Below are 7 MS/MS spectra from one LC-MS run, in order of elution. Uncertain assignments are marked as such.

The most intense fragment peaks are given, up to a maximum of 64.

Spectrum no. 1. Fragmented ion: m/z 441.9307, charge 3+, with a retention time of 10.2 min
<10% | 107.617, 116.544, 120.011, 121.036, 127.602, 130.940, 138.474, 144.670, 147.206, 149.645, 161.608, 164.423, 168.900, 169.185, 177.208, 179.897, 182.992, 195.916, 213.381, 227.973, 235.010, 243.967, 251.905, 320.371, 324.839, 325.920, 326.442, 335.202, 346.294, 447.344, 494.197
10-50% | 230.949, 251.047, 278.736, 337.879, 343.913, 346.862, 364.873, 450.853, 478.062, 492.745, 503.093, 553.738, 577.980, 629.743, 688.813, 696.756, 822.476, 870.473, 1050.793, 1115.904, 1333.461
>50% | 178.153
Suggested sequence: none found
Measured neutral mass: 1322.770 Da

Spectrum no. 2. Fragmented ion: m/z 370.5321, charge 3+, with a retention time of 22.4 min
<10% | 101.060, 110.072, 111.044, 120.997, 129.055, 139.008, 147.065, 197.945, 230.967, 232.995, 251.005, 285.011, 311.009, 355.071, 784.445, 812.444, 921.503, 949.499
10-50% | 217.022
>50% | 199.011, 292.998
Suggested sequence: RERELQHAA
Reliability: low, 40%
Measured neutral mass: 1108.574 Da
Fragment assignments: Imm-H = 110.072, a6 = 784.445, b6 = 812.444, a7 = 921.503, b7 = 949.499

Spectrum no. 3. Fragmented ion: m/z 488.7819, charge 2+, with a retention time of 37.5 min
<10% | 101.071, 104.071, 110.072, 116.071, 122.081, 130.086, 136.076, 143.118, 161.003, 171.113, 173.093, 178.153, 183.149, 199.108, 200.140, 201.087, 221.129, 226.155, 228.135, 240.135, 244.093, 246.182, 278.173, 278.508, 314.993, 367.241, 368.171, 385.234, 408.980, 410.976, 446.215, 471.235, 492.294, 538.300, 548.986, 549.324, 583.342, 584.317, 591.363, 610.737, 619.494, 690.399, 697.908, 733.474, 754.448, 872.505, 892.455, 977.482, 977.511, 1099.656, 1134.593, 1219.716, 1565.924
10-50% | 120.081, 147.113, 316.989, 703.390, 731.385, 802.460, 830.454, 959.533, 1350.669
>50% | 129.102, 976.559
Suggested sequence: NELRAFVK
Reliability: moderate, 70%
Measured neutral mass: 975.549 Da
Fragment assignments: Imm-F = 120.081, y1-H2O = 129.102, y1-NH3 = 130.086, y1 = 147.113, b2 = 244.093, y2 = 246.182, y6^2 = 367.241, b5 = 584.317, a6 = 703.390, b6 = 731.385, y6 = 733.474, a7 = 802.460, b7 = 830.454, precursor = 976.559

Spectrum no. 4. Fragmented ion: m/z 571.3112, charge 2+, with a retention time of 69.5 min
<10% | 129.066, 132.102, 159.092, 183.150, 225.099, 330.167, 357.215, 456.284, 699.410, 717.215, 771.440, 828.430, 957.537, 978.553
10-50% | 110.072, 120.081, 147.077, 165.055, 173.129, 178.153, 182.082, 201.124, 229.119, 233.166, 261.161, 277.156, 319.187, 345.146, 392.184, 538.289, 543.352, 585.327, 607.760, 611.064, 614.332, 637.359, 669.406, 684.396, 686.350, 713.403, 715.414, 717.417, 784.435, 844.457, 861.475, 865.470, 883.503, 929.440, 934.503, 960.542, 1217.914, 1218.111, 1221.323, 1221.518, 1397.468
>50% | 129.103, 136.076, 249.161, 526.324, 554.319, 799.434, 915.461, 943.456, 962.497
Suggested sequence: VEKLDVYIY
Reliability: high, 85%
Modifications: none
Elemental formula: C55H84N10O16
Calculated monoisotopic mass: 1140.6067 Da
Error: +1.0 ppm
Measured neutral mass: 1140.608 Da
Fragment assignments: Imm-Y = 136.076, y1 = 182.082, a2 = 201.124, b2 = 229.119, y2-H2O = 277.156, b3 = 357.215, b5 = 585.327, b6 = 684.396, b8 = 960.542
Probable second peptide in the scan: DLDSRVLYY, 2+, precursor 572.29. Ions: y2 = 345.146, b6 = 686.350, y5 = 713.403, b7 = 799.434, y7 = 915.461, b8 = 962.497

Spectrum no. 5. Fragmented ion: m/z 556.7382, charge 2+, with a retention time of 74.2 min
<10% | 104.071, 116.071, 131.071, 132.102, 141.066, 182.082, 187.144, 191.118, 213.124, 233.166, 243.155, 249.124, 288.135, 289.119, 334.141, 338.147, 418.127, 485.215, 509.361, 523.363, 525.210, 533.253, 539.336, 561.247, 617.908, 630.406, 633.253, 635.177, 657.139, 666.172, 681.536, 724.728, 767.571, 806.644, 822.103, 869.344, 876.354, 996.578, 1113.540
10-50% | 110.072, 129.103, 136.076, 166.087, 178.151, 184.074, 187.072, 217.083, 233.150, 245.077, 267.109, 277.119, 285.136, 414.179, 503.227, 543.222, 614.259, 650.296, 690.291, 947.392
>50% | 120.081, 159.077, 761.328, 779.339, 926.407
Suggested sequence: DAFEFHEAF
Reliability: high, 95%
Modifications: none
Elemental formula: C53H65N11O16
Calculated monoisotopic mass: 1111.4611 Da
Error: +0.7 ppm
Measured neutral mass: 1111.462 Da
Fragment assignments: Imm-H = 110.072, Imm-F = 120.081, a2 = 159.077, y1 = 166.087, b2 = 187.072, internal FE-CO = 249.124, internal HE = 267.109, internal FE = 277.119, internal FH = 285.136, b3 = 334.141, internal HEA = 338.147, internal EFH = 414.179, y4-H2O = 485.215, y4 = 503.227, internal EFHE = 543.222, internal FEFH = 561.247, y5 = 650.296, y6-H2O = 761.328, y6 = 779.339, b7 = 876.354, y7 = 926.407, b8 = 947.392

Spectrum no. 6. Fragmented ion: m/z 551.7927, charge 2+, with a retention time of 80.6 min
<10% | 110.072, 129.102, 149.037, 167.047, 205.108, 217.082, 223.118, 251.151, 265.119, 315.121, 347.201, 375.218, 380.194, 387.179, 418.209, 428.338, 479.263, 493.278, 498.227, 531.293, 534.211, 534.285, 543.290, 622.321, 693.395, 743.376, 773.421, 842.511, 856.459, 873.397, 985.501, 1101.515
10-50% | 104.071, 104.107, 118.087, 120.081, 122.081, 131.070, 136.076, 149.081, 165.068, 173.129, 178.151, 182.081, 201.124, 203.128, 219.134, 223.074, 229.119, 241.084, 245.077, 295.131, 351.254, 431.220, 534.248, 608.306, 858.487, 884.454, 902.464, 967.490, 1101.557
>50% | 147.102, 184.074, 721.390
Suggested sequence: DLIHEIYTV
Reliability: high, 95%
Modifications: none
Elemental formula: C51H79N11O16
Calculated monoisotopic mass: 1101.5706 Da
Error: +0.2 ppm
Measured neutral mass: 1101.571 Da
Fragment assignments: Imm-H = 110.072, y1 = 118.087, Imm-Y = 136.076, a2 = 201.124, y2 = 219.134, b2 = 229.119, internal IHE = 380.194, b4 = 479.263, internal LIHE = 493.278, b5 = 608.306, a6 = 693.395, b6 = 721.390, y6-H2O = 743.376, y7-H2O = 856.459, b7 = 884.454, b8-H2O = 967.490, b8 = 985.501

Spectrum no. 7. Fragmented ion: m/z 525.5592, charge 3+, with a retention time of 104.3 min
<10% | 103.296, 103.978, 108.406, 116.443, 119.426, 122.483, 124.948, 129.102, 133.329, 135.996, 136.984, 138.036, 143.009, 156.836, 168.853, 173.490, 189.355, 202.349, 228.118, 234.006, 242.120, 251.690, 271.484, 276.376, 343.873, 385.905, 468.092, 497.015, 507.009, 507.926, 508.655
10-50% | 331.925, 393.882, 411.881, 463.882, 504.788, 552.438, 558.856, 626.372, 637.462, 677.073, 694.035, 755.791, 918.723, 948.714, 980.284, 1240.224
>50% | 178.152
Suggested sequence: unassigned
Measured neutral mass: 1573.656 Da

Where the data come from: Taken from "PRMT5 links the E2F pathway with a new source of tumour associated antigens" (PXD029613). Species of origin: Homo sapiens. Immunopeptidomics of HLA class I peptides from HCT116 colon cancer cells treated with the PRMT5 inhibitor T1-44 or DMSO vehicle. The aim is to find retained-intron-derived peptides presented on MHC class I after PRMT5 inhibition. Sample conditions: strain: HCT116; material: colon cancer cells. The samples were not digested with a protease. MS instrument: Orbitrap Fusion Lumos.